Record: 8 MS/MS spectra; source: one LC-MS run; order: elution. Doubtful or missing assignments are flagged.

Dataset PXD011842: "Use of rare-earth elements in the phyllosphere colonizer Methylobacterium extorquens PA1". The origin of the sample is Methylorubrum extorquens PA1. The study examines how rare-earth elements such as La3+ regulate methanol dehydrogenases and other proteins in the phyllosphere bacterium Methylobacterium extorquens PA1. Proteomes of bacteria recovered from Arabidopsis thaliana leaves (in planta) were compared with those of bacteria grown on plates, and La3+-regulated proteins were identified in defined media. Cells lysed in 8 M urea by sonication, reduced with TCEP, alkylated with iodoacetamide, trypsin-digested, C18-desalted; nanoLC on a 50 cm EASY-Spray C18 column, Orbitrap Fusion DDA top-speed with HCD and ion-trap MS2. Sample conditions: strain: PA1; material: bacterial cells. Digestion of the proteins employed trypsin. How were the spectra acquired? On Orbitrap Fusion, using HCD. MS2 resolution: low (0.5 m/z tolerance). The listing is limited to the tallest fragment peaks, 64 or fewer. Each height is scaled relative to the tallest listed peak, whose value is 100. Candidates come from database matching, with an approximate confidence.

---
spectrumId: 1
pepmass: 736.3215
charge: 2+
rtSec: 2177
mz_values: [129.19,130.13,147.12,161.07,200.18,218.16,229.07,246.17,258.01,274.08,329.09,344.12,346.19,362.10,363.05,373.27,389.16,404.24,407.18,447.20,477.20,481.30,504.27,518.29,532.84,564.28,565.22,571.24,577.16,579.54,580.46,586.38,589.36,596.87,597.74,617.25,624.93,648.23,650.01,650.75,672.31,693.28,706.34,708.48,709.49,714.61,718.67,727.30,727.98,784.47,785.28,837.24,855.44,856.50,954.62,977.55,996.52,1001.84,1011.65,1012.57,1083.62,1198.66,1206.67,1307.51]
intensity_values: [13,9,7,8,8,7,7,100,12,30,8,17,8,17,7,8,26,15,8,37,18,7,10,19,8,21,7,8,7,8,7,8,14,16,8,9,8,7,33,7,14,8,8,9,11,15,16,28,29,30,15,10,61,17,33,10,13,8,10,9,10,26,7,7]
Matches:
  C(cam)IDEVAGYSN(deam)SQK | medium, 80%
  C(cam)IDEVAGYSNSQ(deam)K | very low, 20%
The site of the modification is ambiguous.
Peak identities, taking the likeliest candidate: 147.12 -> y1; 362.10 -> y3; 477.20 -> y4; 564.28 -> y5; 784.47 -> y7; 855.44 -> y8; 954.62 -> y9; 1083.62 -> y10; 1198.66 -> y11; 274.08 -> b2; 389.16 -> b3; 518.29 -> b4; 617.25 -> b5; 129.19 -> y1-H2O; 344.12 -> y3-H2O; 977.55 -> b9-H2O; 1307.51 -> b12-H2O; 246.17 -> a2; 589.36 -> a5; 565.22 -> y5 13C; 785.28 -> y7 13C; 856.50 -> y8 13C

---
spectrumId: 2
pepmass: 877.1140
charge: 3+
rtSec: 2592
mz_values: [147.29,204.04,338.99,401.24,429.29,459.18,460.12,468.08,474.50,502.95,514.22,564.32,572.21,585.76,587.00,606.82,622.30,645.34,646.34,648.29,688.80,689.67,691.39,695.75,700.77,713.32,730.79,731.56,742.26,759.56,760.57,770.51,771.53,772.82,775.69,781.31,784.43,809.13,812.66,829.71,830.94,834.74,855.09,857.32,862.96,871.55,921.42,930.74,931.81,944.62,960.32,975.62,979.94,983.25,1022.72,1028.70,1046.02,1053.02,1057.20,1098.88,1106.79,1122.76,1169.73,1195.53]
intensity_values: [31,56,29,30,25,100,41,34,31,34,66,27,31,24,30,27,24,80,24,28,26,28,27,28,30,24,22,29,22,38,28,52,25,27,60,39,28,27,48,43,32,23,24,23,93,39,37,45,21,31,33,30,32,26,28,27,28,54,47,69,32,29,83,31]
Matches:
  (carb)-VYKGAAHPHEAQQPQALDVGSLNR | very low, 35%
  something unlisted | medium, 65%
Peak identities: 645.34 -> y6; 944.62 -> y9; 1169.73 -> y11; 713.32 -> y13++; 930.74 -> y17++; 1098.88 -> y21++; 775.69 -> y22+++; 770.51 -> b7; 502.95 -> b9++; 730.79 -> b13++; 695.75 -> b19+++; 781.31 -> b22+++; 834.74 -> b15-H2O++; 871.55 -> prec-H2O+++; 646.34 -> y6 13C; 771.53 -> b7 13C

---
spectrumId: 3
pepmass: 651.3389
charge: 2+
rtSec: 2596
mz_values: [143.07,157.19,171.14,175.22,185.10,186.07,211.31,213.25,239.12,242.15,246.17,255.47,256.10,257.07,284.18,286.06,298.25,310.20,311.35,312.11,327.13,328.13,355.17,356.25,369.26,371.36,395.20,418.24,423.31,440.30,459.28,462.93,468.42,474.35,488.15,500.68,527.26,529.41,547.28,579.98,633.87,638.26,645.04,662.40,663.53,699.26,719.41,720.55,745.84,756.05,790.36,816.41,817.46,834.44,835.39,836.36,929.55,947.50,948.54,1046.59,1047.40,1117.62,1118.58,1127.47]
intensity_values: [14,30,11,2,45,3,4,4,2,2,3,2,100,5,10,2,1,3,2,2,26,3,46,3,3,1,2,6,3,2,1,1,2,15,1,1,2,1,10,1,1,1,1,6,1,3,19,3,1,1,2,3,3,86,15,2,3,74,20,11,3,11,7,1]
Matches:
  AIAVIN(deam)GDEATAR | high, 99%
Molecular formula: C54H92N16O21
Order taken from the database: A1-I2, A10-T11
Peak identities: 175.22 -> y1; 246.17 -> y2; 418.24 -> y4; 547.28 -> y5; 662.40 -> y6; 719.41 -> y7; 834.44 -> y8; 947.50 -> y9; 474.35 -> y9++; 1046.59 -> y10; 1117.62 -> y11; 185.10 -> b2; 256.10 -> b3; 355.17 -> b4; 468.42 -> b5; 816.41 -> y8-H2O; 817.46 -> y8-NH3; 929.55 -> y9-H2O; 440.30 -> a5; 157.19 -> a2 or y1-H2O; 356.25 -> b4 13C; 663.53 -> y6 13C; 720.55 -> y7 13C; 835.39 -> y8 13C; 948.54 -> y9 13C; 1047.40 -> y10 13C; 1118.58 -> y11 13C

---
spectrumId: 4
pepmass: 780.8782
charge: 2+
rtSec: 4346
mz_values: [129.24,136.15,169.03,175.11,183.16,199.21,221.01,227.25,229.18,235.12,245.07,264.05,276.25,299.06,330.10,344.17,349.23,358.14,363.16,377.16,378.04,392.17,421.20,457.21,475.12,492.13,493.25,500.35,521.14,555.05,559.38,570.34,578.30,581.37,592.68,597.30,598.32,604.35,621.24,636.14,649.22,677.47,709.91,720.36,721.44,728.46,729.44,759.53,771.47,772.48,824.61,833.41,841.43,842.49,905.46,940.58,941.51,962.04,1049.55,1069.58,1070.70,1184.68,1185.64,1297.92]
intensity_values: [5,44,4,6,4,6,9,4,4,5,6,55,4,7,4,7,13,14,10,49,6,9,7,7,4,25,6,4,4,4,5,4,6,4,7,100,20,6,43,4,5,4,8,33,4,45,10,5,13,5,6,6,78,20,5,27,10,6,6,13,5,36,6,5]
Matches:
  (carb)-GYIDEVIMPHSTR | fairly high, 85%
  something unlisted | very low, 15%
Molecular formula: C67H105N19O22S
Source protein: Propionyl-CoA carboxylase beta chain (BK022_03445, A0A1S1P9U8)
Taxon: Methylorubrum extorquens
Order taken from the database: G1-Y2
Peak identities: 175.11 -> y1; 276.25 -> y2; 363.16 -> y3; 500.35 -> y4; 597.30 -> y5; 728.46 -> y6; 841.43 -> y7; 421.20 -> y7++; 940.58 -> y8; 1069.58 -> y9; 1184.68 -> y10; 264.05 -> b2; 377.16 -> b3; 492.13 -> b4; 621.24 -> b5; 720.36 -> b6; 833.41 -> b7; 349.23 -> a3; 136.15 -> Y immonium; 378.04 -> b3 13C; 493.25 -> b4 13C; 598.32 -> y5 13C; 721.44 -> b6 13C; 729.44 -> y6 13C; 842.49 -> y7 13C; 941.51 -> y8 13C; 1070.70 -> y9 13C; 1185.64 -> y10 13C

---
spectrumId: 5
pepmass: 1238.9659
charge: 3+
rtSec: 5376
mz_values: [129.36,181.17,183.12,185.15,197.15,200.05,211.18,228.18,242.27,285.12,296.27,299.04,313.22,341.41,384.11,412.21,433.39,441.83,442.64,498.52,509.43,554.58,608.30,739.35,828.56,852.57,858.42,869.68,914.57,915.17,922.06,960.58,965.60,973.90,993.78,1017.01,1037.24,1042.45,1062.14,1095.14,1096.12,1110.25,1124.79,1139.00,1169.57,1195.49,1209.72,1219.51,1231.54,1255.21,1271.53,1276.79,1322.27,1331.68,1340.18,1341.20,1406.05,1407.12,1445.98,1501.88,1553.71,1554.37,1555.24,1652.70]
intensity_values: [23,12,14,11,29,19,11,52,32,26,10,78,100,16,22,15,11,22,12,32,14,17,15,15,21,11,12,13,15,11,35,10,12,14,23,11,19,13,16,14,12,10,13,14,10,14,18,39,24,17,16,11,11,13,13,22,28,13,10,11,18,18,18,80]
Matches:
  AIGAVPVPTVMN(deam)GGGFGPTGNDYYGNVLLATPQGPRR | medium, 70%
  something unlisted | very low, 30%
Peak identities: 441.83 -> y8++; 498.52 -> y9++; 1095.14 -> y20++; 1340.18 -> y26++; 1406.05 -> y27++; 1554.37 -> y30++; 1652.70 -> y32++; 185.15 -> b2; 242.27 -> b3; 313.22 -> b4; 412.21 -> b5; 509.43 -> b6; 608.30 -> b7

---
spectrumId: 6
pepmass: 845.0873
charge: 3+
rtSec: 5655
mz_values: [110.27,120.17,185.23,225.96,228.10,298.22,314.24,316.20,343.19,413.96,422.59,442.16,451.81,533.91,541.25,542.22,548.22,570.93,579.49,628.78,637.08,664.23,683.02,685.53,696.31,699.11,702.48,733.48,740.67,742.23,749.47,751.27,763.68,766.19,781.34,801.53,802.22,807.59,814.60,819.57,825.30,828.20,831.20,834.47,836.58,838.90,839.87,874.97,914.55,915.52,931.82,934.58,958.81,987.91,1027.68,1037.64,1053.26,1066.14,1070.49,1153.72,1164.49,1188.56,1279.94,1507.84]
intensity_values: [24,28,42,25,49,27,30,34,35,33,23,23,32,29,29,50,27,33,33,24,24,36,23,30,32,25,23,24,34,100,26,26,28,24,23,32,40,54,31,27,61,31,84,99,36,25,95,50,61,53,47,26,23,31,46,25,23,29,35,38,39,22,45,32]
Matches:
  (carb)-ALSDLQDHLGALNDIATGHELMR | medium, 65%
  something unlisted | very low, 35%
Peak identities: 548.22 -> y4; 343.19 -> y5++; 742.23 -> y6; 422.59 -> y7++; 914.55 -> y8; 1027.68 -> y9; 628.78 -> y11++; 749.47 -> y14++; 931.82 -> y17++; 1153.72 -> y21++; 228.10 -> b2; 1164.49 -> b11; 696.31 -> b13++; 685.53 -> y12++ or y5; 110.27 -> H immonium

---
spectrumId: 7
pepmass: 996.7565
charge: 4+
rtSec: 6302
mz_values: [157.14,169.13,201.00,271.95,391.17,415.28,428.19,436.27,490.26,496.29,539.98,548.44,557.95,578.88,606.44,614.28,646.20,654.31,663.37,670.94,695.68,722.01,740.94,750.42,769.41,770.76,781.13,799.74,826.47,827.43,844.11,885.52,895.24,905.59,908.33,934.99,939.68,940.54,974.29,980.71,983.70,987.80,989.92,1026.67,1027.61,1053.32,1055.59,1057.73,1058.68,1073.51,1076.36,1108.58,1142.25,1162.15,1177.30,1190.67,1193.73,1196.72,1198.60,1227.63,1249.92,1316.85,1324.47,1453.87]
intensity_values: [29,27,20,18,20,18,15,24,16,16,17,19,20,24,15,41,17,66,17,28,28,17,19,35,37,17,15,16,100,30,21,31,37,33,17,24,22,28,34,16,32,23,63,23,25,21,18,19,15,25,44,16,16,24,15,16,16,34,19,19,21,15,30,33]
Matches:
  FTGIIETHGAEAILPYNYLGNEGVVQGLTVGDAFFNR at M+1 | fairly high, 90%
Molecular formula: C182H272N46O55
Order taken from the database: F1-E6, T7-A10, P15-L19, G20-Q26, G27-L28, T29-V30, A33-F34, F35-R37
Peak identities: 436.27 -> y3; 654.31 -> y5; 769.41 -> y6; 826.47 -> y7; 1026.67 -> y9; 1196.72 -> y11; 940.54 -> y18++; 1108.58 -> y31+++; 1027.61 -> b10; 578.88 -> b11++; 1227.63 -> b12; 614.28 -> b12++; 670.94 -> b13++; 1453.87 -> b14; 157.14 -> y1-H2O; 1193.73 -> b22-H2O++; 827.43 -> y7 13C

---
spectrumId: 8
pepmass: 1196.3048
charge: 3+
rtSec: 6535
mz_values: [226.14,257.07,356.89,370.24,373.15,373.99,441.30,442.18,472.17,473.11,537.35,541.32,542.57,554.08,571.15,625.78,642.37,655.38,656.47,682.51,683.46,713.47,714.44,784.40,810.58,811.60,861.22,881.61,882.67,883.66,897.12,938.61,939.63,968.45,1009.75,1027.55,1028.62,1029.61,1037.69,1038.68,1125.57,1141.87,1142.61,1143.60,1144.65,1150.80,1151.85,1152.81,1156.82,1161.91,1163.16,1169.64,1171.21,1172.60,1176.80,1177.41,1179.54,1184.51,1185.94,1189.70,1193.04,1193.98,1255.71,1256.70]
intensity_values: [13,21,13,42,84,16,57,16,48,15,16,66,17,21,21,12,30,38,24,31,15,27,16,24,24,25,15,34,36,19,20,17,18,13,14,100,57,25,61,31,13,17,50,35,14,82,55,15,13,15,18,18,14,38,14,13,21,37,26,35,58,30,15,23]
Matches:
  (cam)-AAGLALQQAGVIPASTDVAAAVEGLIDPQFNPAPTR | low, 40%
  something unlisted | low, 60%
Peak identities: 373.15 -> y3; 541.32 -> y5; 655.38 -> y6; 1027.55 -> y9; 1142.61 -> y10; 1255.71 -> y11; 713.47 -> y13++; 257.07 -> b3; 370.24 -> b4; 441.30 -> b5; 682.51 -> b7; 810.58 -> b8; 881.61 -> b9; 938.61 -> b10; 1037.69 -> b11; 1150.80 -> b12; 811.60 -> b17++; 861.22 -> b18++; 1125.57 -> y10-NH3; 373.99 -> y3 13C; 442.18 -> b5 13C; 683.46 -> b7 13C; 1028.62 -> y9 13C; 1038.68 -> b11 13C; 1143.60 -> y10 13C; 1151.85 -> b12 13C